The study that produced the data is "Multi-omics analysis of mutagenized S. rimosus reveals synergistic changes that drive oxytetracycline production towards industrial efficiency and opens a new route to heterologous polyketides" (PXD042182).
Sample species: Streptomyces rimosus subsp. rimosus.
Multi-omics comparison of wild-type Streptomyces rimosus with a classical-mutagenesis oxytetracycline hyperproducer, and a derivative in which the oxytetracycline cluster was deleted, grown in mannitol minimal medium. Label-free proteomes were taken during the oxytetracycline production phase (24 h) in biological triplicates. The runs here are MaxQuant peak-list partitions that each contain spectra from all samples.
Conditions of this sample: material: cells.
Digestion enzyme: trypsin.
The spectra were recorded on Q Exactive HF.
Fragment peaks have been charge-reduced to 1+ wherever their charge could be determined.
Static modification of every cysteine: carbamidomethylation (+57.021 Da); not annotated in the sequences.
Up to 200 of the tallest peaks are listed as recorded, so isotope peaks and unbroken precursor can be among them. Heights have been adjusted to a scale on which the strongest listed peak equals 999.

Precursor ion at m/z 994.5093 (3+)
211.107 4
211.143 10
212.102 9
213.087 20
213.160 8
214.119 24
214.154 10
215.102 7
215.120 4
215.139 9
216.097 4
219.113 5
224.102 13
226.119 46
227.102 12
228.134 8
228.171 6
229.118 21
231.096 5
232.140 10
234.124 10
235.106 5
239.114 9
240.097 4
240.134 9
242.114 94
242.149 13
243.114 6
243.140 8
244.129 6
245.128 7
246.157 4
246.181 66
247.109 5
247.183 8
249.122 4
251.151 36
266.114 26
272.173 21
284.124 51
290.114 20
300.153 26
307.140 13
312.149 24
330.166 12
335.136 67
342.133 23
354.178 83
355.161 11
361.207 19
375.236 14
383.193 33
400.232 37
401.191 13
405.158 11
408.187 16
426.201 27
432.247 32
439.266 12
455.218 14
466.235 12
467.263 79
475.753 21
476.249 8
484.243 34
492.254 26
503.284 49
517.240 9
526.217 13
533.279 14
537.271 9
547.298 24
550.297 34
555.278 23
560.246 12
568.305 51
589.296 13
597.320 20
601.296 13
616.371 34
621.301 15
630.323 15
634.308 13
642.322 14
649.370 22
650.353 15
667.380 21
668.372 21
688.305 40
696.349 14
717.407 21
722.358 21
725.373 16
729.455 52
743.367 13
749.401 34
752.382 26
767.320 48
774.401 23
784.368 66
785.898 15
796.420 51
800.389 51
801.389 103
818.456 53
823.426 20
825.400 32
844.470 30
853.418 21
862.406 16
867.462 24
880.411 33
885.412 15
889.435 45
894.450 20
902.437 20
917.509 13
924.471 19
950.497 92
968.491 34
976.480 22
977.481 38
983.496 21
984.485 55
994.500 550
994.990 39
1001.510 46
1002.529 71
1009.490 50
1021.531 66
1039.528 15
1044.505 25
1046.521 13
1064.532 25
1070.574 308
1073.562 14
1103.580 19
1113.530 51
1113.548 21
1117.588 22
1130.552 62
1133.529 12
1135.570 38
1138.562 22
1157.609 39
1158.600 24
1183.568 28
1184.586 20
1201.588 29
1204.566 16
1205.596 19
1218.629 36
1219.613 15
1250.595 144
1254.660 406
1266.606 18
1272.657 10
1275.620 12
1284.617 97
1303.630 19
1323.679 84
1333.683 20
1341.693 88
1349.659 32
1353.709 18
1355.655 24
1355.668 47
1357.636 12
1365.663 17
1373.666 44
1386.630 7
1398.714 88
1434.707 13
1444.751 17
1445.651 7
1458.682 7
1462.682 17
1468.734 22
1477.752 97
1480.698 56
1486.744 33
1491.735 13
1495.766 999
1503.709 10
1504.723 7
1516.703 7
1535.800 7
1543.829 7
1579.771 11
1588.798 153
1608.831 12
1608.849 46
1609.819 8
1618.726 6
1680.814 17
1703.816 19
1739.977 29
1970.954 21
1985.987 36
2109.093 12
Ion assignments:
246.181 y2 +VK
361.207 y3 +D
432.247 y4 +A
503.284 y5 +A
616.371 y6 +L
729.455 y7 +L
844.470 y8 +D
1070.574 y10 +PE
1157.609 y11 +S
1254.660 y12 +P
1341.693 y13 +S
1398.714 y14 +G
1495.766 y15 +P
1608.849 y16 +L
335.136 b3 +GNY
560.246 b5 +PQ
688.305 b6 +Q
801.389 b7 +I
902.437 b8 +T
1001.510 b9 +V
1130.552 b10 +E
1201.588 b11 +A
1373.666 b13 +TA
1486.744 b14 +L
228.171 y2-H2O
243.140 y5-H2O^2
1323.679 y13-H2O
1477.752 y15-H2O
796.420 y16-NH3^2
784.368 b7-NH3
885.412 b8-NH3
983.496 b9-H2O
984.485 b9-NH3
1113.530 b10-NH3
1183.568 b11-H2O
1284.617 b12-H2O
1355.655 b13-H2O
1468.734 b14-H2O
307.140 a3
211.107 int(VE-H2O)
211.143 int(LP)
214.154 int(QI-CO)
215.102 int(DV)
215.139 int(IT)
224.102 int(PGS-H2O)
226.119 int(PQ)
227.102 int(PE)
229.118 int(VE)
242.114 int(PGS)
242.149 int(QI)
244.129 int(ATA)
330.166 int(TVE)
342.133 int(PED)
354.178 int(PQQ)
426.201 int(PGSPS)
455.218 int(PEDL)
467.263 int(PQQI)
517.240 int(YPQQ)
526.217 int(PSPED)
667.380 int(PQQITV)
247.183 y2 iso1
Match: GNYPQQITVEATALPGSPSPEDLLAADVK
Match probability: 99%
PTMs: none; Elemental formula: C131H209N33O46; Theoretical neutral mass: 2980.5029 Da; Precursor mass error: +1.0 ppm; Share of listed intensity explained: 51%; Bond coverage: 22 of 28; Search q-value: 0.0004; From protein: Probable allantoicase (alc, A0ABY3Z750); Residues: 134-162; Species: Streptomyces rimosus; Order not shown by the fragments: G1-Y3, P4-Q5, T12-A13, P20-E21, V28-K29